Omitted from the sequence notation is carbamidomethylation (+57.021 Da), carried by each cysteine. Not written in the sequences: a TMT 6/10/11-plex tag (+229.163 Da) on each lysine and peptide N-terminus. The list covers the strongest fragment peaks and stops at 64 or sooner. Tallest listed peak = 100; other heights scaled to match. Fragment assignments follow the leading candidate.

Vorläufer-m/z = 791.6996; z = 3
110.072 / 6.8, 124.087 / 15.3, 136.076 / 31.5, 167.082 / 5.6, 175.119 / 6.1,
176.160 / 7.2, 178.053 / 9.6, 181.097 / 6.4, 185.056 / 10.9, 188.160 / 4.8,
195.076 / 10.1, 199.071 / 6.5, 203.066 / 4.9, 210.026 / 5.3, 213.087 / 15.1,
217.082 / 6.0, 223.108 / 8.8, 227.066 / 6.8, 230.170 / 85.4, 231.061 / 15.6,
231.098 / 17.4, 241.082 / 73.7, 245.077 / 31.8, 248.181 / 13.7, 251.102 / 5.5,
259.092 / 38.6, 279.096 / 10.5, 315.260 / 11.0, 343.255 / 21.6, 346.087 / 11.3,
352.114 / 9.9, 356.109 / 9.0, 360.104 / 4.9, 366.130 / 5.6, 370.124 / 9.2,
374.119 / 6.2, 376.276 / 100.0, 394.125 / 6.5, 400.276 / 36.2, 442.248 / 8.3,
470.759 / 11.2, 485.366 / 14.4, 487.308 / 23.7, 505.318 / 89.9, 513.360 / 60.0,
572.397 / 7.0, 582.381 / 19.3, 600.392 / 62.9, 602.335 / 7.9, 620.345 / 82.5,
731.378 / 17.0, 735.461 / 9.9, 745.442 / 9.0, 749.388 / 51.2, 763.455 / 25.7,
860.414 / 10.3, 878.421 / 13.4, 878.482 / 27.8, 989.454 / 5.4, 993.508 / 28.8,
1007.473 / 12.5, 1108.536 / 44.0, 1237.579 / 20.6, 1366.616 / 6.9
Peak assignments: 376.276: y1 +K, 505.318: y2 +E, 620.345: y3 +D, 749.388: y4 +E, 1007.473: y6 +EE, 343.255: b1 +L, 400.276: b2 +G, 513.360: b3 +L, 600.392: b4 +S, 763.455: b5 +Y, 878.482: b6 +D, 993.508: b7 +D, 1108.536: b8 +D, 1237.579: b9 +E, 1366.616: b10 +E, 487.308: y2-H2O, 602.335: y3-H2O, 731.378: y4-H2O, 860.414: y5-H2O, 989.454: y6-H2O, 582.381: b4-H2O, 745.442: b5-H2O, 315.260: a1, 485.366: a3, 572.397: a4, 735.461: a5, 203.066: int. DD-CO, 217.082: int. DE-CO, 223.108: int. SY-CO, 227.066: int. DE-H2O, 231.061: int. DD, 231.098: int. EE-CO, 241.082: int. EE-H2O, 245.077: int. DE, 251.102: int. SY, 259.092: int. EE, 279.096: int. YD, 346.087: int. DDD, 356.109: int. DEE-H2O, 360.104: int. DDE, 366.130: int. SYD, 374.119: int. DEE, 394.125: int. YDD, 136.076: imm. Y, 230.170: whole tag
Proposed peptide: LGLSYDDDEEEEEDEK [99%]
Molecular formula: C94[13C]8H155N19[15N]2O43
Monoisotopic mass: 2372.0797 Da
Precursor mass error: -1.1 ppm
Share of listed intensity explained: 87%
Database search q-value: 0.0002
Measured neutral mass: 2372.077 Da

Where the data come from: Proteins were cut into peptides with trypsin.